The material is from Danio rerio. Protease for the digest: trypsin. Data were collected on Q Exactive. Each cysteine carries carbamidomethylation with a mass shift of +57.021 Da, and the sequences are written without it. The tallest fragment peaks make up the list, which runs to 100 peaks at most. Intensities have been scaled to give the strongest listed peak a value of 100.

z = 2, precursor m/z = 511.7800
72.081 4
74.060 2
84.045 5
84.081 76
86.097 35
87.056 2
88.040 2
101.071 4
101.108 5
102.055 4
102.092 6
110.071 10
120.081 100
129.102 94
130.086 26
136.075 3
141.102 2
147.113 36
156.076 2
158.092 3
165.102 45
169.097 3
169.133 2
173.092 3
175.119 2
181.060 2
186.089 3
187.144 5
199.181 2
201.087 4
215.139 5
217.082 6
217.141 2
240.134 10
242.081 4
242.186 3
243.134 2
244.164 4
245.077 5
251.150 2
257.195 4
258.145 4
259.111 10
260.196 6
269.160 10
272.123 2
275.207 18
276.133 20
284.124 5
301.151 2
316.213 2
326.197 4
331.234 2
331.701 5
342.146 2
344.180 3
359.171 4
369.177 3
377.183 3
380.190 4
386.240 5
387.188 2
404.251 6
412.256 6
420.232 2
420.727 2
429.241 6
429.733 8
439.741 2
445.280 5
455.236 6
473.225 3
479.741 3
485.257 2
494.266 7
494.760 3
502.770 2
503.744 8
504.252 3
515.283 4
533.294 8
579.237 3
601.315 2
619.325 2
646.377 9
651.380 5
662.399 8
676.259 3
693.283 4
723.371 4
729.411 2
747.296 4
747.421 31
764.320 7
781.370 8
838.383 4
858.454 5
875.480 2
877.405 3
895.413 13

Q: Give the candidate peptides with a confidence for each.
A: {"FQTIEEKK": "very high, 99%"}

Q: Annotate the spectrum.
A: Imm-F = 120.081, y1-H2O = 129.102, Imm-K-NH3 = 84.081, y1 = 147.113, Imm-L/I = 86.097, y6 = 747.421, y1-NH3 = 130.086, b2 = 276.133, y2 = 275.207, b2-NH3 = 259.111, y5 = 646.377, y4 = 533.294, y7-NH3^2 = 429.733, y3 = 404.251, y7-H2O^2 = 429.241, int TI = 215.139, y7-NH3 = 858.454, y3-H2O = 386.240, int TI-CO = 187.144, Imm-E-H2O = 84.045, Imm-K = 101.108, y4-H2O = 515.283, Imm-Q = 101.071, y4-H2O^2 = 258.145, Imm-E = 102.055, b3-H2O = 359.171, y2-H2O = 257.195, int TIEE = 473.225, int TIE = 344.180, b3 = 377.183, int EEK-H2O = 369.177, y7 = 875.480, int EEK = 387.188, prec-H2O^2 = 502.770, int IE = 243.134, y6-H2O = 729.411, Imm-T = 74.060
Another precursor seems to contribute: KGDYDNALK [z=2] - y2 = 260.196, b3 = 301.151, y3 = 331.234, b5 = 579.237, b6 = 693.283, y6 = 723.371, b7 = 764.320, b8 = 877.405, y8 = 895.413